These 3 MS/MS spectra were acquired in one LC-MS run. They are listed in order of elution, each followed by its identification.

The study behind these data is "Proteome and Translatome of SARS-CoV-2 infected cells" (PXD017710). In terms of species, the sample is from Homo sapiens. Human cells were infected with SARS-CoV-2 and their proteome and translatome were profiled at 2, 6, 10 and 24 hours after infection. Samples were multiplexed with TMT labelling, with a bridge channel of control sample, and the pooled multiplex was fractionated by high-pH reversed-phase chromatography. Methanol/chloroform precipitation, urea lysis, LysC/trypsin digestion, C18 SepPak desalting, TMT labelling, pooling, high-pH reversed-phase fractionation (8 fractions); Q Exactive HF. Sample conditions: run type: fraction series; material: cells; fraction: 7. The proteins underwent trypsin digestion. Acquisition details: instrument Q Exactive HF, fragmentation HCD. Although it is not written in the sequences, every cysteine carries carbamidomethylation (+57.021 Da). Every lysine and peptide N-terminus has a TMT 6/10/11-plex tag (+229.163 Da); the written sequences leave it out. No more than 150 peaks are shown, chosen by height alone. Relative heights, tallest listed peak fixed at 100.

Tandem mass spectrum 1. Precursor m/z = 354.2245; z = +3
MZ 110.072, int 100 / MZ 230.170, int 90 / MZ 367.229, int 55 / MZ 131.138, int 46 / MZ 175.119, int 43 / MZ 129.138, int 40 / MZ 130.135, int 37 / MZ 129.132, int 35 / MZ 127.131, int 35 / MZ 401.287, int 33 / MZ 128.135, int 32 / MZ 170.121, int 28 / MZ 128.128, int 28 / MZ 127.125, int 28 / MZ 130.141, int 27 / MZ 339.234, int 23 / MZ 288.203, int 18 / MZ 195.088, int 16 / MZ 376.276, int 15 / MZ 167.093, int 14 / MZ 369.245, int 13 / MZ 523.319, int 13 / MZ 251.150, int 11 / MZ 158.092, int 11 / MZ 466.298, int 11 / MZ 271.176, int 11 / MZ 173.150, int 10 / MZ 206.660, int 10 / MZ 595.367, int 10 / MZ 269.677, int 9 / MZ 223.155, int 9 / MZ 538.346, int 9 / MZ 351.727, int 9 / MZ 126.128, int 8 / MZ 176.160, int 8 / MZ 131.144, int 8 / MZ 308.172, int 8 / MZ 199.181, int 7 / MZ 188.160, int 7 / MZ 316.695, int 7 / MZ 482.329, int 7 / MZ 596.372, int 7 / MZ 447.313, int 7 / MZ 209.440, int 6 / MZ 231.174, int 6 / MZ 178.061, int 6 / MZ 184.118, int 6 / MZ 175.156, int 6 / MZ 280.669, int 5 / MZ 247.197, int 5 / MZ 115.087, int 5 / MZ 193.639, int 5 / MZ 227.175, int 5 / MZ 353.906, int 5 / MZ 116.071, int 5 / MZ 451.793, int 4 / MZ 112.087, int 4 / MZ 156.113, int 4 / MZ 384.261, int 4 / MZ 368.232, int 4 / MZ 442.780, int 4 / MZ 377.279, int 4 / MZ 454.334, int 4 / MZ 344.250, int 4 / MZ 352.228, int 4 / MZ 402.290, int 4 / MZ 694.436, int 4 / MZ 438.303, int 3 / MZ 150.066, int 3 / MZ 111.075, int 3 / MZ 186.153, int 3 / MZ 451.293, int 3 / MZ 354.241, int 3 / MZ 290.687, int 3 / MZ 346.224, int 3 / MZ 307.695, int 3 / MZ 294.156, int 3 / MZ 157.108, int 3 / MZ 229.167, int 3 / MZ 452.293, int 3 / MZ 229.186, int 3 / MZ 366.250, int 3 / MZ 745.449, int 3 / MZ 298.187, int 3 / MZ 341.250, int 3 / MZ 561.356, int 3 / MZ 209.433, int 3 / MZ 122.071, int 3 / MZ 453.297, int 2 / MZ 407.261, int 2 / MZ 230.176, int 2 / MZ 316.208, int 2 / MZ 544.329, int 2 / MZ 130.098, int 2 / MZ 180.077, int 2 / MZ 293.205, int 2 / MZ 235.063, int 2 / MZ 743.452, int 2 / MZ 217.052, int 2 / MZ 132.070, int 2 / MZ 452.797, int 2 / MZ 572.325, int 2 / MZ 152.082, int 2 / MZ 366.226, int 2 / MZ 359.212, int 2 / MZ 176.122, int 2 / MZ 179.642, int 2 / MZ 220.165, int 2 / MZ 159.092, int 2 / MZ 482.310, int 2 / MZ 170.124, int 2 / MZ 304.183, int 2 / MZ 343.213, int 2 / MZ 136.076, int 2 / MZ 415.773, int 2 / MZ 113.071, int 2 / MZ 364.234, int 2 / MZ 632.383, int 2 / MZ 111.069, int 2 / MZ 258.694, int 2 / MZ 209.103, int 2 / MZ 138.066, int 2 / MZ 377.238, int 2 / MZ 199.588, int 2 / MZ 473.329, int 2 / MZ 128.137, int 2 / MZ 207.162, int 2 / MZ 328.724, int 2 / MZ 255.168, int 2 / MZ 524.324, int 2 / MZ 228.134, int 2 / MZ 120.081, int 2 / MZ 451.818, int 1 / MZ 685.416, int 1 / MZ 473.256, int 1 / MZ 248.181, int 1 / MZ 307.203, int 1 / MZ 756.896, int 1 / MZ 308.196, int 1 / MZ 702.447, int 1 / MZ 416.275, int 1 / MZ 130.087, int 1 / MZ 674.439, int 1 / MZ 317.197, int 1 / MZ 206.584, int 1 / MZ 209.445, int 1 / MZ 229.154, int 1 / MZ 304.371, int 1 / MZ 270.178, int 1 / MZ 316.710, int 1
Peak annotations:
110.072: immonium H
230.170: tag ion
367.229: b1
131.138: reporter
175.119: y1
129.138: reporter
130.135: reporter
129.132: reporter
127.131: reporter
401.287: y3
128.135: reporter
128.128: reporter
127.125: reporter
130.141: reporter
339.234: a1
288.203: y2
195.088: internal GH
167.093: internal GH-CO
523.319: b3
251.150: internal HL
158.092: y1-NH3
466.298: b2
271.176: y2-NH3
595.367: y5
269.677: y4 2+
223.155: internal HL-CO
538.346: y4
126.128: reporter
131.144: reporter
308.172: internal GHL
199.181: internal LL-CO
596.372: y5 isotope
231.174: tag ion isotope
184.118: b1 2+
227.175: internal LL
112.087: immonium R-NH3
384.261: y3-NH3
368.232: b1 isotope
402.290: y3 isotope
694.436: y6
438.303: a2
111.075: immonium H isotope
294.156: internal VGH
157.108: y1-H2O
298.187: y5 2+
176.122: y1 isotope
364.234: internal HLL
128.137: reporter
524.324: b3 isotope
270.178: y4 2+ isotope
Likeliest peptide: HVGHLLR (99%)
Theoretical neutral mass: 1059.6504 Da
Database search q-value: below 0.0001

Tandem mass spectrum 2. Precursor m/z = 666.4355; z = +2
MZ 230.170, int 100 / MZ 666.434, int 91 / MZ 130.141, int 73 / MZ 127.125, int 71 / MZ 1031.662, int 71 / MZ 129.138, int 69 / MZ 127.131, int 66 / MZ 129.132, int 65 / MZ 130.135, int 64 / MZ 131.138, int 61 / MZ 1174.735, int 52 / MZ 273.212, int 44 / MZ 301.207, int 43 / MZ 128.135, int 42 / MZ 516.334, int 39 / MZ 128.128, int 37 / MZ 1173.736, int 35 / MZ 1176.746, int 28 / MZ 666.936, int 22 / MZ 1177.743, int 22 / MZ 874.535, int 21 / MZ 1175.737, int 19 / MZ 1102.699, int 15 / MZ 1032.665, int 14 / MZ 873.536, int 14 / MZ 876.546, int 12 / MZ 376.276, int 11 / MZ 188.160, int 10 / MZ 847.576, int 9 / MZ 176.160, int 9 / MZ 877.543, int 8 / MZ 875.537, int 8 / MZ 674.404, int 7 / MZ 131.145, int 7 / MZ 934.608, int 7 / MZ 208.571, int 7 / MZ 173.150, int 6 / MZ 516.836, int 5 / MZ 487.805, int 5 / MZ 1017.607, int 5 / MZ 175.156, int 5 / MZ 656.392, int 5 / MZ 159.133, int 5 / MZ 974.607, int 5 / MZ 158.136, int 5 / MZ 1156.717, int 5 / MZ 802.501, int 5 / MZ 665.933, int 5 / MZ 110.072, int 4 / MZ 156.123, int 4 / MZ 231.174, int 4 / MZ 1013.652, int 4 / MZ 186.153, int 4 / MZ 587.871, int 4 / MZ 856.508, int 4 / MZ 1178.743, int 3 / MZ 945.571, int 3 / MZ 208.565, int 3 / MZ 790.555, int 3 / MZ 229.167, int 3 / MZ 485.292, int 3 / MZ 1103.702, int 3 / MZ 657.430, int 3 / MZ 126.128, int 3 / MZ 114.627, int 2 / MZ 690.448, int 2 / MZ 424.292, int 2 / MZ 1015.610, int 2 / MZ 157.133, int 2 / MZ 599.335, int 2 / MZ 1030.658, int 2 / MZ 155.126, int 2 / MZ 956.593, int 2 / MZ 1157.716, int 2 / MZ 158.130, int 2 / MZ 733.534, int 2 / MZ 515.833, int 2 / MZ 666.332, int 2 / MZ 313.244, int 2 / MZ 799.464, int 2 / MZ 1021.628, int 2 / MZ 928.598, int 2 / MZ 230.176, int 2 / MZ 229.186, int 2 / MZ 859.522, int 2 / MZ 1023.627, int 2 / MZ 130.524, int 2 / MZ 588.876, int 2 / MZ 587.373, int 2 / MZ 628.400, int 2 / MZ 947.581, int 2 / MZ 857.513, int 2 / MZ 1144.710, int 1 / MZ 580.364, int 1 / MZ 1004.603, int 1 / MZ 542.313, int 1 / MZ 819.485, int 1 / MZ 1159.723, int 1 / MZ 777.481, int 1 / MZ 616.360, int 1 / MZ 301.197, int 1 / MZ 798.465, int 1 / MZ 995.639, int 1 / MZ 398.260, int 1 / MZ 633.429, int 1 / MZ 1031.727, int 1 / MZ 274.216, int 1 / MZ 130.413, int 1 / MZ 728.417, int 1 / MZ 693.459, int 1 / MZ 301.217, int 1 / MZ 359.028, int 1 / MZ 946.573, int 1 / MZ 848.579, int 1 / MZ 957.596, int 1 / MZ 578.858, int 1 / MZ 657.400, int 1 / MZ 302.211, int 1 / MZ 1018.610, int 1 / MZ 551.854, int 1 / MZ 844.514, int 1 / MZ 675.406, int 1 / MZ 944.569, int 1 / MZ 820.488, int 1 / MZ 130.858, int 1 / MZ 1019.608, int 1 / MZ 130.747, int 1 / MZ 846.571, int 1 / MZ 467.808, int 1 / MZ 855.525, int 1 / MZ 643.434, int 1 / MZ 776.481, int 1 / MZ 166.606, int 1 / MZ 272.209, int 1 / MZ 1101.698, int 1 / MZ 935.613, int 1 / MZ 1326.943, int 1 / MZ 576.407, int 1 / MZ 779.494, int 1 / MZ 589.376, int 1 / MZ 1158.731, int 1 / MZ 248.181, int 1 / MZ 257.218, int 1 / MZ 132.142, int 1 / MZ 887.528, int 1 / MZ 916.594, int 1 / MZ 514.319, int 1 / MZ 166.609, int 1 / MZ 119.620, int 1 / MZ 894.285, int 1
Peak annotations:
230.170: tag ion
666.434: p 2+
130.141: reporter
127.125: reporter
1031.662: y6
129.138: reporter
127.131: reporter
129.132: reporter
130.135: reporter
131.138: reporter
273.212: a1
301.207: b1
128.135: reporter
516.334: y6 2+
128.128: reporter
666.936: p 2+ isotope
1032.665: y6 isotope
376.276: y1
847.576: y4
131.145: reporter
934.608: y5
516.836: y6 2+ isotope
656.392: internal PSGGK
231.174: tag ion isotope
1013.652: y6-H2O
790.555: y3
485.292: b3
657.430: p-H2O 2+
126.128: reporter
424.292: y4 2+
599.335: b5
956.593: b6
733.534: y2
928.598: a6
542.313: b4
398.260: b2
274.216: a1 isotope
848.579: y4 isotope
957.596: b6 isotope
657.400: internal PSGGK isotope
302.211: b1 isotope
467.808: y5 2+
935.613: y5 isotope
132.142: reporter isotope
916.594: y5-H2O
514.319: a4
Likeliest peptide: APSGGKK (99%)
Theoretical neutral mass: 1330.8541 Da
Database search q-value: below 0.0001

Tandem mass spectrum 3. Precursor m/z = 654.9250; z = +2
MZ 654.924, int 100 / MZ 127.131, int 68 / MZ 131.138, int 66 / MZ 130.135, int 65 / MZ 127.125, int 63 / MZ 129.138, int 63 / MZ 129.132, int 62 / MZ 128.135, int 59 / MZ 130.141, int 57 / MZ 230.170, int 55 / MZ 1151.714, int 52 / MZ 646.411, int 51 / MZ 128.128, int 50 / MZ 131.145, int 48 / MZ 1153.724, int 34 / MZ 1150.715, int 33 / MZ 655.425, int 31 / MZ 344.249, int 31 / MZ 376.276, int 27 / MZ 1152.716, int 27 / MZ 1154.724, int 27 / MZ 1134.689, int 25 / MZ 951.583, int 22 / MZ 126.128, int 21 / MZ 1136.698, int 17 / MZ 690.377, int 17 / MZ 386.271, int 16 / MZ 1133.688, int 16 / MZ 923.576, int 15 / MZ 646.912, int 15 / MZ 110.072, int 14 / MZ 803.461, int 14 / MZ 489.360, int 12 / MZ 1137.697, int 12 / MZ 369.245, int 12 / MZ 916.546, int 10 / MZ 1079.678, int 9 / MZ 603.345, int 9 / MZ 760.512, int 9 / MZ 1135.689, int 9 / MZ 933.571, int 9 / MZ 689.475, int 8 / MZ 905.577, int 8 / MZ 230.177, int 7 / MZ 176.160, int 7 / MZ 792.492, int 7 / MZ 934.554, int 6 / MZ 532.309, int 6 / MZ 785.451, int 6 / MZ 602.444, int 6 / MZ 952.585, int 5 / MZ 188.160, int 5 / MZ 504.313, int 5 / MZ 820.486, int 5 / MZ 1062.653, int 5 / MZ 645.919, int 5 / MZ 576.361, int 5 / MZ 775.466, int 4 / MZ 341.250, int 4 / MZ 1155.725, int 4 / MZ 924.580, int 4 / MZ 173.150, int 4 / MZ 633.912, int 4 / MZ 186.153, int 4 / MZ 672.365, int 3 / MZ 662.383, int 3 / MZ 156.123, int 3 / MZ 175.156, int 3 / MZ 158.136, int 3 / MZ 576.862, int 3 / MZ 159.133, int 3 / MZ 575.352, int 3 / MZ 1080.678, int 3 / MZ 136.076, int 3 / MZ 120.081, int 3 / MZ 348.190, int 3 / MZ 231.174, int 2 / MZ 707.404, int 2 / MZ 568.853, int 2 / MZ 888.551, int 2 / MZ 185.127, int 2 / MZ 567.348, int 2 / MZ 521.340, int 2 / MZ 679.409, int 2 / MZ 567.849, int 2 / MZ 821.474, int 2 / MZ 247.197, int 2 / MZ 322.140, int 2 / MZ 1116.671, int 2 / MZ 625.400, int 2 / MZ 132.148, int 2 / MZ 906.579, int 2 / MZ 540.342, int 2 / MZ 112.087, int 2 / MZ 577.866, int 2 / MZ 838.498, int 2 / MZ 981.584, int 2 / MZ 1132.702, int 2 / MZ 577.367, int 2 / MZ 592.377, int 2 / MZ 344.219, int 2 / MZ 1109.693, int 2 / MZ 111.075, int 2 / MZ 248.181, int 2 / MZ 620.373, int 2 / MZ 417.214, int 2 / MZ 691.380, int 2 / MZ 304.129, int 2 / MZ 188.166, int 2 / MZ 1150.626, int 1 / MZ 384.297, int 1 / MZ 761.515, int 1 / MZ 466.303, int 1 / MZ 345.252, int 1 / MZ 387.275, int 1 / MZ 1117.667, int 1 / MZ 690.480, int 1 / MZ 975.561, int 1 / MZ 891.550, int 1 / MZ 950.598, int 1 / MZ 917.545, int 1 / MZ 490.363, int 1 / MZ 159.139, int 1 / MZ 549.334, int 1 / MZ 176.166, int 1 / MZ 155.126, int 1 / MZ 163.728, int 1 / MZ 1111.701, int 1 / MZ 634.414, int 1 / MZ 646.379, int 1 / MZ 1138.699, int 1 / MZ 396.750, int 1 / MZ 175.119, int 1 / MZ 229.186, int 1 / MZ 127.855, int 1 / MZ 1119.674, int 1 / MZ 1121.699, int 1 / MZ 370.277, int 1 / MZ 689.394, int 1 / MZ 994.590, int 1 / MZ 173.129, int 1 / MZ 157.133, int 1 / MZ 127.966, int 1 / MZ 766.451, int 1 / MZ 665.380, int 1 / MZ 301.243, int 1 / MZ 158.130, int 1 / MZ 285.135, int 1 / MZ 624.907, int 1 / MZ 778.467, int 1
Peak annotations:
654.924: p 2+
127.131: reporter
131.138: reporter
130.135: reporter
127.125: reporter
129.138: reporter
129.132: reporter
128.135: reporter
130.141: reporter
230.170: tag ion
646.411: p-NH3 2+
128.128: reporter
131.145: reporter
655.425: p 2+ isotope
376.276: y1
126.128: reporter
690.377: b4-NH3
386.271: b1
923.576: y6
646.912: p-NH3 2+ isotope
803.461: b5-NH3
489.360: y2
916.546: b6-NH3
603.345: b3-NH3
760.512: y5
933.571: b6
689.475: y4
905.577: a6
792.492: a5
532.309: b2-NH3
602.444: y3
820.486: b5
645.919: p-H2O 2+
924.580: y6 isotope
136.076: immonium Y
231.174: tag ion isotope
707.404: b4
521.340: a2
679.409: a4
322.140: internal YAS
132.148: reporter isotope
906.579: a6 isotope
112.087: immonium R-NH3
592.377: a3
620.373: b3
691.380: b4-NH3 isotope
304.129: internal YAS-H2O
761.515: y5 isotope
387.275: b1 isotope
690.480: y4 isotope
917.545: b6-NH3 isotope
490.363: y2 isotope
549.334: b2
689.394: b4-H2O
Likeliest peptide: RYASLLK (99%)
Theoretical neutral mass: 1307.8331 Da
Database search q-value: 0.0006